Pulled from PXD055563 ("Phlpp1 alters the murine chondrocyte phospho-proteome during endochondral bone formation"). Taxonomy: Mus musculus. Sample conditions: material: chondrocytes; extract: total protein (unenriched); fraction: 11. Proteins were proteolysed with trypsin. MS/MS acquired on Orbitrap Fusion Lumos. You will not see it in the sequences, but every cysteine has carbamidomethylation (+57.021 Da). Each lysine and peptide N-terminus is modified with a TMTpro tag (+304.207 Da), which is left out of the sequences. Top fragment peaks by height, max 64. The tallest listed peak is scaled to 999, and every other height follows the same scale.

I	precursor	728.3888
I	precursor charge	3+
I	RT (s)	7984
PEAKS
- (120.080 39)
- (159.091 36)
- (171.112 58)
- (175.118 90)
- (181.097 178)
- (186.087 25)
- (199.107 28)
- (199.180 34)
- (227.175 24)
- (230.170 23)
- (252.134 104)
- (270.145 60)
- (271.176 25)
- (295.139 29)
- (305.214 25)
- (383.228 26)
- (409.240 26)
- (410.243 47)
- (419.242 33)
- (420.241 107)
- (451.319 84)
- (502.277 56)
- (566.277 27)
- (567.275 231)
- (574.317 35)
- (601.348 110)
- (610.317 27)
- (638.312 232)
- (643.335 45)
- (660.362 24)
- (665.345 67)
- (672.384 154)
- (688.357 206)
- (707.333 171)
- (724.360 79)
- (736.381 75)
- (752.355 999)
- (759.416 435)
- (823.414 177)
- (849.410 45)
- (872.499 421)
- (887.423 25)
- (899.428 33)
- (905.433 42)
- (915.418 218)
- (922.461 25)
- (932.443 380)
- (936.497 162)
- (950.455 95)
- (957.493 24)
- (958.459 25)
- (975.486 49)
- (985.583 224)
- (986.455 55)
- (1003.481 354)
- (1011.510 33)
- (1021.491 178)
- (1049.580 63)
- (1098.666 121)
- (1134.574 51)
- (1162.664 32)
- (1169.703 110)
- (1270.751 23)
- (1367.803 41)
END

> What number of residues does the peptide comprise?
Its length is 17 residues.

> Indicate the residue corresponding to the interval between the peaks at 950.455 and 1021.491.
They sit 71.036 apart, and that matches alanine (A) (residue mass 71.037).

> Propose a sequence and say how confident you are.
{"DM[+15.9949]ANPTALLLSAVM[+15.9949]MLR": "high, 90%", "DM[+15.9949]ANPTALLLSAVMM[+15.9949]LR": "very low, 5%"}

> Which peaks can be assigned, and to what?
171.112 (internal-AV), 175.118 (y1), 181.097 (internal-PT-H2O), 186.087 (internal-AN), 199.107 (internal-PT), 199.180 (internal-LL-CO), 227.175 (internal-LL), 252.134 (internal-PTA-H2O), 270.145 (internal-PTA), 271.176 (y2-NH3), 305.214 (cleaved tag), 383.228 (internal-PTAL), 419.242 (y3), 420.241 (b1), 502.277 (y4-CH4SO), 566.277 (y4), 567.275 (b2), 574.317 (b3-CH4SO), 601.348 (y5-CH4SO), 610.317 (a3), 638.312 (b3), 665.345 (y5), 672.384 (y6-CH4SO), 688.357 (b4-CH4SO), 724.360 (a4), 736.381 (y6), 752.355 (b4), 759.416 (y7-CH4SO), 823.414 (y7), 849.410 (b5), 872.499 (y8-CH4SO), 922.461 (a6), 932.443 (b6-H2O), 936.497 (y8), 950.455 (b6), 957.493 (b7-CH4SO), 985.583 (y9-CH4SO), 1003.481 (b7-H2O), 1021.491 (b7), 1049.580 (y9), 1098.666 (y10-CH4SO), 1134.574 (b8), 1162.664 (y10), 1169.703 (y11-CH4SO), 1270.751 (y12-CH4SO), 1367.803 (y13-CH4SO)

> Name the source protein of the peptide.
Isocitrate dehydrogenase [NAD] subunit alpha, mitochondrial (Idh3a, Q9D6R2), residues 300 to 316.

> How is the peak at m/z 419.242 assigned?
Identity of m/z 419.242: y3 - the last 3 residues (MLR), charge 1+.

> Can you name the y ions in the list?
y1, y3, y4, y5, y6, y7, y8, y9 and y10.

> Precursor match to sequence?
The calculated m/z equals 728.3901; accordingly, the error equals -1.8 ppm.